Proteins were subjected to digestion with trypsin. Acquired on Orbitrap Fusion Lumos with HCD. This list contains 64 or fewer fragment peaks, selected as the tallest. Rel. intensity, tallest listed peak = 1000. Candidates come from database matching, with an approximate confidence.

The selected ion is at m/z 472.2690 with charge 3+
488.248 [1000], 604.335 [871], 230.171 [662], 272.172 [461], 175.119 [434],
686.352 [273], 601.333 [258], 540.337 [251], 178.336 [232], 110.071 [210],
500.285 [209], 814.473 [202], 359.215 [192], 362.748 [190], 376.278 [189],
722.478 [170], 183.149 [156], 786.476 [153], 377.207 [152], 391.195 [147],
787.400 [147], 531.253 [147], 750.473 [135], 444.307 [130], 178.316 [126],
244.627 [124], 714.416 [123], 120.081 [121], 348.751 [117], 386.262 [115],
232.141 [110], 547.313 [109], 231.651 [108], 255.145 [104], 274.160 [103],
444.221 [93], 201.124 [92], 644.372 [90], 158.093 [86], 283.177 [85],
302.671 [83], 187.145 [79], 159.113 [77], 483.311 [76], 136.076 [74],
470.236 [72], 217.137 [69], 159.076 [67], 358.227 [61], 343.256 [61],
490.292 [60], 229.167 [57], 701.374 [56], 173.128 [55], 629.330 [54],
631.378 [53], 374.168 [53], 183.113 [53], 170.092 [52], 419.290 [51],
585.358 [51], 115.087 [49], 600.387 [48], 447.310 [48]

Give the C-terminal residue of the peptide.
Arginine, written R.

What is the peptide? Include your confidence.
(tmt)-M(ox)IGGPILPSER
P(correct): 99%

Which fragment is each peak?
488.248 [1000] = y4, 604.335 [871] = b4, 230.171 [662] = whole tag, 272.172 [461] = unknown, 175.119 [434] = y1,
686.352 [273] = unknown, 601.333 [258] = y5, 540.337 [251] = b4-CH4SO, 178.336 [232] = unknown, 110.071 [210] = unknown,
500.285 [209] = unknown, 814.473 [202] = b6, 359.215 [192] = unknown, 362.748 [190] = unknown, 376.278 [189] = unknown,
722.478 [170] = unknown, 183.149 [156] = unknown, 786.476 [153] = a6, 377.207 [152] = b1, 391.195 [147] = y3,
787.400 [147] = unknown, 531.253 [147] = unknown, 750.473 [135] = b6-CH4SO, 444.307 [130] = unknown, 178.316 [126] = unknown,
244.627 [124] = y4^2, 714.416 [123] = y6, 120.081 [121] = unknown, 348.751 [117] = unknown, 386.262 [115] = unknown,
232.141 [110] = unknown, 547.313 [109] = b3, 231.651 [108] = unknown, 255.145 [104] = unknown, 274.160 [103] = unknown,
444.221 [93] = unknown, 201.124 [92] = unknown, 644.372 [90] = unknown, 158.093 [86] = y1-NH3, 283.177 [85] = unknown,
302.671 [83] = unknown, 187.145 [79] = unknown, 159.113 [77] = unknown, 483.311 [76] = b3-CH4SO, 136.076 [74] = unknown,
470.236 [72] = y4-H2O, 217.137 [69] = unknown, 159.076 [67] = unknown, 358.227 [61] = unknown, 343.256 [61] = unknown,
490.292 [60] = b2, 229.167 [57] = unknown, 701.374 [56] = unknown, 173.128 [55] = unknown, 629.330 [54] = unknown,
631.378 [53] = unknown, 374.168 [53] = y3-NH3, 183.113 [53] = unknown, 170.092 [52] = unknown, 419.290 [51] = unknown,
585.358 [51] = unknown, 115.087 [49] = unknown, 600.387 [48] = unknown, 447.310 [48] = unknown

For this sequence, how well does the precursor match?
The calculated m/z comes out at 472.2690, for an error of -0.1 ppm.

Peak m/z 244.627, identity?
m/z 244.627 corresponds to y4^2, i.e. the last 4 residues (PSER), charge 2+.